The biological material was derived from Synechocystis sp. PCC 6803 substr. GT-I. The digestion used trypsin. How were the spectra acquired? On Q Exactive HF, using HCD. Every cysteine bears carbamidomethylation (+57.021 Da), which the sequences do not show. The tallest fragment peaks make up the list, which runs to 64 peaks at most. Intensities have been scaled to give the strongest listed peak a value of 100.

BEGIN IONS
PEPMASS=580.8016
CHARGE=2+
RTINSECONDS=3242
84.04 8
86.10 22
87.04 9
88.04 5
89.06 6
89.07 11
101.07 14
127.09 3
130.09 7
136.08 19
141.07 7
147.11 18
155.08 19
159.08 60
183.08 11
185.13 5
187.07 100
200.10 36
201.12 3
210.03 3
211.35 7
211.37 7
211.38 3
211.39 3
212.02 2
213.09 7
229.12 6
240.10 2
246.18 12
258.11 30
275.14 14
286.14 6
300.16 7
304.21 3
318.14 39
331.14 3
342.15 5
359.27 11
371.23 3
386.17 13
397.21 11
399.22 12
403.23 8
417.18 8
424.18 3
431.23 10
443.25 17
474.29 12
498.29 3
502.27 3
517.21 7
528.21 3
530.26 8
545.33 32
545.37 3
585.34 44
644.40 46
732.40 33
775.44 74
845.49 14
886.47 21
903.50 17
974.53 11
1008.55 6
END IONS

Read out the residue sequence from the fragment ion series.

The precursor at m/z 580.8016 with charge 2+ has a neutral mass of 1159.589 Da.

y ladder, starting at 19.018 for water plus a proton, read from the C-terminus:
y1 147.11: +128.09 = K
y2 246.18: +99.07 = V
y3 359.27: +113.09 = L/I
y4 474.29: +115.02 = D
y5 545.33: +71.04 = A
y6 644.40: +99.07 = V
y7 775.44: +131.04 = M
y8 903.50: +128.06 = Q
y9 974.53: +71.03 = A
Going from the last y ion to the whole peptide (MH+): 186.07 = tentatively W, or A + D, or E + G, order unknown

Beginning at a proton (1.007), read the b ions from the N-terminus:
b ion 187.07: +186.06 = tentatively W, or A + D, or E + G, order unknown
b ion 258.11: +71.04 = A
b ion 386.17: +128.06 = Q
b ion 517.21: +131.04 = M

The steps fix [186.06 Da]AQMVADLVK, where a mass stands for residues that they leave open. Any L could be I.

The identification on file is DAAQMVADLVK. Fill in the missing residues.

186.06 = DA (calculated 186.064)
Calculated mass 1159.591 Da; observed 1159.589 Da.

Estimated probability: 0.99
Assigned peaks: {"147.11": "y1", "246.18": "y2", "359.27": "y3", "474.29": "y4", "545.33": "y5", "644.40": "y6", "775.44": "y7", "903.50": "y8", "974.53": "y9", "187.07": "b2", "258.11": "b3", "386.17": "b4", "517.21": "b5", "130.09": "y1-17", "886.47": "y8-17", "443.25": "y8-18^2+", "240.10": "b3-18", "88.04": "a1", "159.08": "a2", "200.10": "AQ internal", "201.12": "DL-28 internal", "229.12": "DL internal", "286.14": "VAD internal", "300.16": "ADL internal", "331.14": "AQM internal", "399.22": "VADL internal", "417.18": "MVAD internal", "84.04": "imm(Q-17)", "86.10": "imm(L/I)", "101.07": "imm(Q)"}